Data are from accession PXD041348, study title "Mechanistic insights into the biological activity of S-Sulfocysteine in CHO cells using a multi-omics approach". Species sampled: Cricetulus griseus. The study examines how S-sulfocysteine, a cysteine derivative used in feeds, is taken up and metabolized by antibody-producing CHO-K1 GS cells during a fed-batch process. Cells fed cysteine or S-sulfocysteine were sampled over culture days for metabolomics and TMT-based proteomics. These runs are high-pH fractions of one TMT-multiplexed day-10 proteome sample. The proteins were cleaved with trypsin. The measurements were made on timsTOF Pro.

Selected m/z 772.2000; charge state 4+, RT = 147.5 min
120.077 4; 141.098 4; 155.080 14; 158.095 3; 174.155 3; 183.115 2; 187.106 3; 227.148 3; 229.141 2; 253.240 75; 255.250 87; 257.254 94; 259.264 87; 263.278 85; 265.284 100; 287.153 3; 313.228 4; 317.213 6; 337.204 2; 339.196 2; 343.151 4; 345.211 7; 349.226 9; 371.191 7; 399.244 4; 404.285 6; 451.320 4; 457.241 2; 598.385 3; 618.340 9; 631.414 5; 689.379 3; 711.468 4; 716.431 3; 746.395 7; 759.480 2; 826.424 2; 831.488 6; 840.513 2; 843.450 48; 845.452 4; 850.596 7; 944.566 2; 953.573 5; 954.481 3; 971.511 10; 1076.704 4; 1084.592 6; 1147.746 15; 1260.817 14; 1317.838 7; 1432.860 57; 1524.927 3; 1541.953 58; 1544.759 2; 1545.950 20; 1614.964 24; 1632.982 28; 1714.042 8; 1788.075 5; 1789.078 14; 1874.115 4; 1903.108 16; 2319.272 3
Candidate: (+304.21)-LK(+304.21)PEALGDISVGNVLQPGAGAIMAR (prob. 99%)
Molecular formula: C124[13C]14H235N33[15N]4O39S
Explained intensity: 30%
Measured neutral mass: 3084.771 Da
Residues the ladder does not order: L1-K2, P3-E4, V11-G12, G20-R25
Peak labels:
120.077 4 "?"; 141.098 4 "?"; 155.080 14 "?"; 158.095 3 "y(1)-NH3"; 174.155 3 "?"; 183.115 2 "?"; 187.106 3 "?"; 227.148 3 "?"; 229.141 2 "?"; 253.240 75 "?"; 255.250 87 "?"; 257.254 94 "?"; 259.264 87 "?"; 263.278 85 "?"; 265.284 100 "?"; 287.153 3 "?"; 313.228 4 "?"; 317.213 6 "?"; 337.204 2 "?"; 339.196 2 "?"; 343.151 4 "?"; 345.211 7 "?"; 349.226 9 "?"; 371.191 7 "int(EALG)"; 399.244 4 "?"; 404.285 6 "?"; 451.320 4 "?"; 457.241 2 "?"; 598.385 3 "?"; 618.340 9 "y(6)"; 631.414 5 "?"; 689.379 3 "y(7)"; 711.468 4 "?"; 716.431 3 "?"; 746.395 7 "y(8)"; 759.480 2 "?"; 826.424 2 "y(9)-NH3"; 831.488 6 "?"; 840.513 2 "?"; 843.450 48 "y(9)"; 845.452 4 "?"; 850.596 7 "b(2)"; 944.566 2 "?"; 953.573 5 "?"; 954.481 3 "y(10)-NH3"; 971.511 10 "y(10)"; 1076.704 4 "b(4)"; 1084.592 6 "y(11)"; 1147.746 15 "b(5)"; 1260.817 14 "b(6)"; 1317.838 7 "b(7)"; 1432.860 57 "b(8)"; 1524.927 3 "?"; 1541.953 58 "?"; 1544.759 2 "?"; 1545.950 20 "b(9)"; 1614.964 24 "b(10)-H2O"; 1632.982 28 "b(10)"; 1714.042 8 "b(11)-H2O"; 1788.075 5 "?"; 1789.078 14 "b(12)"; 1874.115 4 "?"; 1903.108 16 "b(13)"; 2319.272 3 "?"
Probably mixed in: (+304.21)-VNLAELFK(+304.21) (2+), giving y(1) 451.320 | y(2) 598.385 | b(3) 631.414 | y(3) 711.468 | b(5) 831.488 | y(4) 840.513